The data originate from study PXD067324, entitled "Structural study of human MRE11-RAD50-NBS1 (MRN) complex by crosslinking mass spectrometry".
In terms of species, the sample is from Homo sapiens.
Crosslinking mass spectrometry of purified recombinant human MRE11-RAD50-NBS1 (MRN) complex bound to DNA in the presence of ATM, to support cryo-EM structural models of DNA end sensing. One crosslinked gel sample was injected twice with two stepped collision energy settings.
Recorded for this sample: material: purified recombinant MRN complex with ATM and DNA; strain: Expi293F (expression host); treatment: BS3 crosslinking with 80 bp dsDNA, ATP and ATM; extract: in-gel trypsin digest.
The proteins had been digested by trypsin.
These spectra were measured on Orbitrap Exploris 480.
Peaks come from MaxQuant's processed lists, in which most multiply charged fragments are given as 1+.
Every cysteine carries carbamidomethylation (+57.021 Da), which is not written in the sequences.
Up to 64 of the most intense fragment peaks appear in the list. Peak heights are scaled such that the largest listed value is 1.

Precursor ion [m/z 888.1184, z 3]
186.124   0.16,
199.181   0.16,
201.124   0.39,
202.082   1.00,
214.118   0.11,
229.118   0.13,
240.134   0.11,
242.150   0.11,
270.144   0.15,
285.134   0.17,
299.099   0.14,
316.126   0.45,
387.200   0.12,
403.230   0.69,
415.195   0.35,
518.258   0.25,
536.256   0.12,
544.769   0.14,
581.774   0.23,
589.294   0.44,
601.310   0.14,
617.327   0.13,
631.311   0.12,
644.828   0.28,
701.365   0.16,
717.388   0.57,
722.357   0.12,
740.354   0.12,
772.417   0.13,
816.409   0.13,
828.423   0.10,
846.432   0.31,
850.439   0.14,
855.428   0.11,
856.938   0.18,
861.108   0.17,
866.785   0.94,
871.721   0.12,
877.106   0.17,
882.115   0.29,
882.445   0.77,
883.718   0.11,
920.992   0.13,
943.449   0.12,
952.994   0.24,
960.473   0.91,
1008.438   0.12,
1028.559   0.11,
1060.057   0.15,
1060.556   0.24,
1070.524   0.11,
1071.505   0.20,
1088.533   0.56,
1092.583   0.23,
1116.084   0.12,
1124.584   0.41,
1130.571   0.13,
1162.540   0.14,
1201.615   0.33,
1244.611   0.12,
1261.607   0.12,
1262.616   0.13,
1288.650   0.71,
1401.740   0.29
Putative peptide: NSNVETLKM[+15.9949]EVISLQNEKADLDR
Match confidence: 0.99
PTMs: oxidation on M9
Monoisotopic mass: 2661.3280 Da
Intensity explained: 86%
Cleavages seen: 17 of 22
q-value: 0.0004
Protein: DNA repair protein RAD50 (RAD50, Q92878)
Protein positions: 494-516
Peak assignments: 202.082 is b2, 866.785 is precursor-64^3+, 960.473 is y8, 882.445 is precursor-17^3+, 1288.650 is y11, 403.230 is y3, 717.388 is y6, 1088.533 is y9, 316.126 is b3, 589.294 is y5, 1124.584 is y19^2+, 201.124 is internal-IS, 415.195 is b4, 1201.615 is y10, 846.432 is y7, 1401.740 is y12, 882.115 is precursor-18^3+, 644.828 is y11^2+, 518.258 is y4, 1060.556 is y18^2+ 13C, 952.994 is y16^2+, 581.774 is b10^2+, 1092.583 is y19-64^2+, 1071.505 is y9-17, 701.365 is y12^2+, 186.124 is internal-NV-28, 1060.057 is y18^2+, 601.310 is y10^2+, 299.099 is b3-17, 1162.540 is b10, 544.769 is y9^2+, 1130.571 is b20^2+, 1262.616 is b11 13C, 229.118 is internal-VE, 920.992 is y16-64^2+, 536.256 is y9-17^2+, 722.357 is b13-18^2+, 631.311 is b11^2+, 1244.611 is b22^2+, 387.200 is a4, 1261.607 is b11, 943.449 is y8-17, 740.354 is b7-18, 214.118 is internal-NV, 242.150 is internal-LQ, 1070.524 is y9-18, 828.423 is y7-18